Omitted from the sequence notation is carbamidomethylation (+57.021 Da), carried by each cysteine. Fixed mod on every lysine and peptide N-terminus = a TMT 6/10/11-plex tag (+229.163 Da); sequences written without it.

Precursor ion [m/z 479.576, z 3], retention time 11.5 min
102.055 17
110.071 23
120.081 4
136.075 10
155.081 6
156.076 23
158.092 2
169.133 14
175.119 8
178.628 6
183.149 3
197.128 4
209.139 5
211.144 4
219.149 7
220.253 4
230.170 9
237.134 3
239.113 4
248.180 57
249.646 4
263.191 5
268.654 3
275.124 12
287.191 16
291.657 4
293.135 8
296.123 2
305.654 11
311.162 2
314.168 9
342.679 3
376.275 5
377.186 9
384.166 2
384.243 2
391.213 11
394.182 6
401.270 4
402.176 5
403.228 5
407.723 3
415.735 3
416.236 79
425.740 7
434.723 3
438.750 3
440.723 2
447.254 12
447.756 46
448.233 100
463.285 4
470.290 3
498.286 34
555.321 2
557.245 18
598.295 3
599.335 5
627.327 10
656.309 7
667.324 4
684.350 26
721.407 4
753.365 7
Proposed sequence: GPNEGPVYTHH (99%)
Modifications: only the fixed ones
Molecular formula: C61[13C]4H94N17[15N]O19
Calculated monoisotopic mass: 1435.7047 Da
Cleavages seen: 10 of 10
Protein: Neelaredoxin (DQK91_14115, A0A6P1ZET7)
Protein positions: 85-95
Neutral mass: 1435.706 Da
Peak identities: 102.055 Imm-E, 110.071 Imm-H, 136.075 Imm-Y, 156.076 y1, 230.170 whole tag, 275.124 y2-H2O, 287.191 b1, 293.135 y2, 377.186 y6^2, 384.166 internal YTH-H2O, 384.243 b2, 394.182 y3, 402.176 internal YTH, 470.290 a3, 498.286 b3, 557.245 y4, 598.295 internal PVYTH, 599.335 a4, 627.327 b4, 656.309 y5, 667.324 b5-NH3, 684.350 b5, 753.365 y6

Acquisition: This sample is of Oceanidesulfovibrio marinus origin. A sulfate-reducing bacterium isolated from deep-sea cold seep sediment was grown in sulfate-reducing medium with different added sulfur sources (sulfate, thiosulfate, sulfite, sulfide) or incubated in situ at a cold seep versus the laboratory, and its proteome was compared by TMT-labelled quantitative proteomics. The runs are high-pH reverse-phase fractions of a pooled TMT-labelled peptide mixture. Proteins were subjected to digestion with trypsin. Spectra were recorded on Q Exactive Plus using HCD fragmentation.